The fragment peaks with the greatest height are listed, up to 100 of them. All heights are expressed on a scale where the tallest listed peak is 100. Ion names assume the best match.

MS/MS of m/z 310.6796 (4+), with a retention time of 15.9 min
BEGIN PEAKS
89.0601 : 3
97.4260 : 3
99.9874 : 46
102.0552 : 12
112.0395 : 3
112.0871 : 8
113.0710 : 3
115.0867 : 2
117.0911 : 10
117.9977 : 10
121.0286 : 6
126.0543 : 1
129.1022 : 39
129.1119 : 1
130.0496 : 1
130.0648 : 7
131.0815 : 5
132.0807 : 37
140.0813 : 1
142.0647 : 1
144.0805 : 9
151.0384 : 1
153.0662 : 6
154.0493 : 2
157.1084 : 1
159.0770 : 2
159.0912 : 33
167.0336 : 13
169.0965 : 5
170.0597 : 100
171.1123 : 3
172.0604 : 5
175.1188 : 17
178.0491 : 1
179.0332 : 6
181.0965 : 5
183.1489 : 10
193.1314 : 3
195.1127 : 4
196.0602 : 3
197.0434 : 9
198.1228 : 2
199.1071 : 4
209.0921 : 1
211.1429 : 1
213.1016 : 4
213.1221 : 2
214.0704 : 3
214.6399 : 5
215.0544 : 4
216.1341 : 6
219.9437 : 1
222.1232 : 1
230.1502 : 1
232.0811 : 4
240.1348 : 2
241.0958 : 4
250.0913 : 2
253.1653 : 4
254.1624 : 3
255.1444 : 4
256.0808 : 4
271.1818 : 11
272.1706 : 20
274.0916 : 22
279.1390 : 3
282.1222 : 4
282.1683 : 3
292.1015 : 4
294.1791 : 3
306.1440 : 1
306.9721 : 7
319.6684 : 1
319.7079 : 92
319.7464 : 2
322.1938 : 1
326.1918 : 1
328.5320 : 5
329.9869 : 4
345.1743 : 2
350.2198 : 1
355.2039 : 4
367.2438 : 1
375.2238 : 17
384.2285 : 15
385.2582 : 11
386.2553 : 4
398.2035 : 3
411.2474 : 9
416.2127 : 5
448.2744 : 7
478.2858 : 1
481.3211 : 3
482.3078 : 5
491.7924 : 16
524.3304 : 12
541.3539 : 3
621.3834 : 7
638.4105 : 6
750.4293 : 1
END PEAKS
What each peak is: y1 175.1188, y2 272.1706, y3^2+ 214.6399, y4 541.3539, y4^2+ 271.1818, y5 638.4105, y5^2+ 319.7079, y6^2+ 384.2285, y7^2+ 448.2744, y8^2+ 491.7924, y1-H2O 157.1084, y2-H2O 254.1624, y2-NH3 255.1444, y3-NH3 411.2474, y4-NH3 524.3304, y5-NH3 621.3834, y6-NH3 750.4293, y6-H2O^2+ 375.2238, b7-NH3^2+ 398.2035, int. SKE 345.1743, int. PLR 367.2438, int. ASKE 416.2127, E immonium 102.0552, R-NH3 immonium 112.0871, R immonium 129.1119, W immonium 159.0912
Assignment: WASKEPLRPR
Reliability: 0.99
Modified residues: none
Backbone bonds with an ion: 8 of 9
Neutral mass: 1238.689 Da
Specificity: one end was not made by the enzyme

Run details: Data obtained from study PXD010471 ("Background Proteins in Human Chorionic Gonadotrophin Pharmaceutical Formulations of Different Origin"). The specimen is from Homo sapiens. The protein sample was treated with trypsin for digestion. Fragment spectra were generated by HCD and measured on Q Exactive.